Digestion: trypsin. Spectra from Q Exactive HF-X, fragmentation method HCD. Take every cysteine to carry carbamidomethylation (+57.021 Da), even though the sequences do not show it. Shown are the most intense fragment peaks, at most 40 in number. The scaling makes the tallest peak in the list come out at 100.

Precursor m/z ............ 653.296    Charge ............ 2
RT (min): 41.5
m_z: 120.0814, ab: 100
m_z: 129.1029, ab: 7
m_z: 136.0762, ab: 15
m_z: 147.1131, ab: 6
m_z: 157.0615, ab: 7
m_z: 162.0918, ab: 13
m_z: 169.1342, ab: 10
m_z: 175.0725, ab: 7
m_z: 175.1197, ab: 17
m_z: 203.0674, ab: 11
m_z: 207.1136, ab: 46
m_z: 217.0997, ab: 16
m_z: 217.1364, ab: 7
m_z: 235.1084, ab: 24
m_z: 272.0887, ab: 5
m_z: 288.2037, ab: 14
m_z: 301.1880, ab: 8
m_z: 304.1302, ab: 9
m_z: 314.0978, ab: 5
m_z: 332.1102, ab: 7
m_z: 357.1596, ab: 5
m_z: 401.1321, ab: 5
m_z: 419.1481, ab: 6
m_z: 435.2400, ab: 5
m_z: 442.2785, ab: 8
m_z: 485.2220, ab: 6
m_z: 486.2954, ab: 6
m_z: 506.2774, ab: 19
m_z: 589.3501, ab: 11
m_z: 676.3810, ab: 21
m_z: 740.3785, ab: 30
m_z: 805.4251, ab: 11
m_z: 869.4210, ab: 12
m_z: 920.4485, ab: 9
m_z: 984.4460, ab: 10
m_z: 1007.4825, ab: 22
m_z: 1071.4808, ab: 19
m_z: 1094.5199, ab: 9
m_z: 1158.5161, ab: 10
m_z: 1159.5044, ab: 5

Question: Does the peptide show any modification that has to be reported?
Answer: Yes; oxidation on M9.

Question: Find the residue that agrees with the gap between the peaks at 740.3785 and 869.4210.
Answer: The difference is 129.0425, which corresponds to glutamate (E), residue mass 129.0426.

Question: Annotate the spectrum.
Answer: 175.1197 y1 +R, 288.2037 y2 +I, 435.2400 y3 +M[Oxidation], 506.2774 y4 +A, 740.3785 y6 +SF, 869.4210 y7 +E, 984.4460 y8 +D, 1071.4808 y9 +S, 1158.5161 y10 +S, 235.1084 b2 +FS, 442.2785 y4-CH4SO, 589.3501 y5-CH4SO, 676.3810 y6-CH4SO, 805.4251 y7-CH4SO, 920.4485 y8-CH4SO, 1007.4825 y9-CH4SO, 1094.5199 y10-CH4SO, 217.0997 b2-H2O, 304.1302 b3-H2O, 207.1136 a2, 157.0615 int SS-H2O, 175.0725 int SS, 203.0674 int SD, 314.0978 int SDE-H2O, 332.1102 int SDE, 120.0814 immonium F

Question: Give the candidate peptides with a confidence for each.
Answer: FSSDESFAM[Oxidation]IR [secure]

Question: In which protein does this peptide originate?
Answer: Succinyl-CoA:3-ketoacid coenzyme A transferase 1, mitochondrial (OXCT1, P55809), residues 380 to 390.